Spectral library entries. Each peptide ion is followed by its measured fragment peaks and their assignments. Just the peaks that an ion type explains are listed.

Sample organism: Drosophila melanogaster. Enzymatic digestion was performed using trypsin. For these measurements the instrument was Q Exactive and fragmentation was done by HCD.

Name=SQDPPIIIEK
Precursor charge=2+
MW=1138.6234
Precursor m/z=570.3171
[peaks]
101.07;20 = immonium Q
102.06;13 = immonium E
129.10;41 = y1-H2O
130.09;19 = y1-NH3
147.11;33 = y1
198.09;8 = b2-H2O
199.07;23 = b2-NH3
216.10;70 = b2
258.14;8 = y2-H2O
276.15;9 = y2
308.20;16 = PPI internal
310.14;11 = DPP internal
314.10;24 = b3-NH3
324.23;14 = PII internal
331.12;28 = b3
389.24;14 = y3
405.26;18 = y7^2
421.28;28 = PPII internal
423.22;14 = DPPI internal
502.32;16 = y4
534.36;17 = PPIII internal
663.41;10 = PPIIIE internal
712.46;24 = y6
809.51;100 = y7
924.54;14 = y8
Certainty: firm, 99%

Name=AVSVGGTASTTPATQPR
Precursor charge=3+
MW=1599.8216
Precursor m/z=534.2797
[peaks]
101.07;7 = immonium Q
112.09;9 = immonium R-NH3
129.10;24 = VG-CO internal
141.10;10 = PA-CO internal
143.12;68 = a2
157.10;5 = VG internal
158.09;5 = y1-NH3
159.11;21 = VS-CO internal
169.10;10 = PA internal
171.11;35 = b2
175.12;28 = y1
187.11;10 = VS internal
198.09;7 = GGT-H2O internal
216.10;8 = GGT internal
240.13;18 = b3-H2O
255.14;11 = y2-NH3
258.14;15 = b3
272.17;13 = y2
287.13;5 = GGTA internal
326.18;9 = y6-H2O^2
335.19;28 = y6^2
398.20;6 = PATQ internal
501.28;19 = y4
572.32;26 = y5
652.34;5 = y6-NH3
669.37;100 = y6
770.41;11 = y7
871.47;5 = y8
958.49;9 = y9
Certainty: firm, 99%